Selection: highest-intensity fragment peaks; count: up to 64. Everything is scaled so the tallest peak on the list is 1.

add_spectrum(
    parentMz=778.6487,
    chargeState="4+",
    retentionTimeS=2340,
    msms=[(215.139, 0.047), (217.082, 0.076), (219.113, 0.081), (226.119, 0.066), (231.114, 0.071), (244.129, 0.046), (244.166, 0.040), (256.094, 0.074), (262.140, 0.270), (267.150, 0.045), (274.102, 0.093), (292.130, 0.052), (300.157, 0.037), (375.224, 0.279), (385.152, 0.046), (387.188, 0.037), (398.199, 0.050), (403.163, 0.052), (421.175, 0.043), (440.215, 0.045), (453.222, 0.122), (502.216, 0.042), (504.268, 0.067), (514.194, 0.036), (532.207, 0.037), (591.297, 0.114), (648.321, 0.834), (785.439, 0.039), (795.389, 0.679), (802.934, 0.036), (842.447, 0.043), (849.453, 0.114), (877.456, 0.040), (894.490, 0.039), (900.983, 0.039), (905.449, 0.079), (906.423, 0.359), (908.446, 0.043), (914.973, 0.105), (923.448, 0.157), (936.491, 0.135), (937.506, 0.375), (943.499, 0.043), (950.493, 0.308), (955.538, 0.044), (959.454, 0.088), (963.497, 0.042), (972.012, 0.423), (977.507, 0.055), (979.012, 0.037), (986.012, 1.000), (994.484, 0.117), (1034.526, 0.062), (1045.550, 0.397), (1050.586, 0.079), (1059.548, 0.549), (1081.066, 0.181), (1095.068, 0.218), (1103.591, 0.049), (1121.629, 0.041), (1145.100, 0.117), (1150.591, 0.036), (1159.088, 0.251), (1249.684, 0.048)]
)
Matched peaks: 986.012 [b18^2+] | 648.321 [y6] | 795.389 [y7] | 1059.548 [b19^2+] | 937.506 [b9] | 906.423 [y8-NH3] | 950.493 [b17^2+] | 375.224 [y3] | 262.140 [y2] | 1159.088 [b21^2+] | 1095.068 [b20^2+] | 923.448 [y8] | 453.222 [y8-H2O^2+] | 994.484 [y9] | 849.453 [b15^2+] | 591.297 [y5] | 914.973 [b16^2+] | 274.102 [internal GSE] | 219.113 [internal AF] | 1050.586 [b10] | 217.082 [internal SE] | 256.094 [internal GSE-H2O] | 504.268 [y4] | 977.507 [b18-NH3^2+] | 292.130 [internal QY] | 403.163 [internal EMAA] | 398.199 [y7^2+] | 1249.684 [b12] | 215.139 [internal TL] | 244.129 [y2-H2O] | 440.215 [b5] | 421.175 [internal FGSE] | 1121.629 [b11] | 387.188 [internal GSEL] | 300.157 [internal DLA] | 1150.591 [b21-NH3^2+]
Leading candidate: [Gln->pyro-Glu]-QVAGTLRLDLAQYREMAAFAQFGSELDK, probability 0.99
Mods: cyclisation to pyroglutamate on the N-terminus
Formula: C138H215N37O43S
Bond coverage: 17 of 27
Protein match: ATP synthase subunit alpha (atpA, A0A0K2G725)
Location: 377-404

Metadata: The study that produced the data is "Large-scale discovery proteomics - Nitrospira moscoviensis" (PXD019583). In terms of species, the sample is from Nitrospira moscoviensis. Conditions of this sample: strain: M-1; genome: NZ_CP011801.1; material: cells; medium: NOB mineral salts medium with nitrite; setting: membrane bioreactor, steady state; extract: membrane protein fraction (DDM solubilised). The proteins underwent trypsin digestion. Acquisition instrument: Q Exactive.